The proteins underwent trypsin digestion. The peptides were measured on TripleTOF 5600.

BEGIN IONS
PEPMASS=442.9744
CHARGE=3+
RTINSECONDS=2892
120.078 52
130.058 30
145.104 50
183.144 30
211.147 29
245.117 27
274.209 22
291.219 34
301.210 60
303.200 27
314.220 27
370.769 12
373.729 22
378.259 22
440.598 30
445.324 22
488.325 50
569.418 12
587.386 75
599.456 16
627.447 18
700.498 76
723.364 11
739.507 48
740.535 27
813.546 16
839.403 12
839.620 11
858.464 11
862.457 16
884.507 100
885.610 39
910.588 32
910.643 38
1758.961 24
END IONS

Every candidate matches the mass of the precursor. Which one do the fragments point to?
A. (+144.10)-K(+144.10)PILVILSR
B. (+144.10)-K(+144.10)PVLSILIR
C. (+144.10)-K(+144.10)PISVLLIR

Answer: A, (+144.10)-K(+144.10)PILVILSR. Matched b and y ions per candidate: 7 for A, 2 for B and 3 for C.

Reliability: fairly high
Annotation: 488.325 is y4, 587.386 is y5, 813.546 is y7, 627.447 is b3, 314.220 is b3^2, 740.535 is b4, 370.769 is b4^2, 599.456 is a3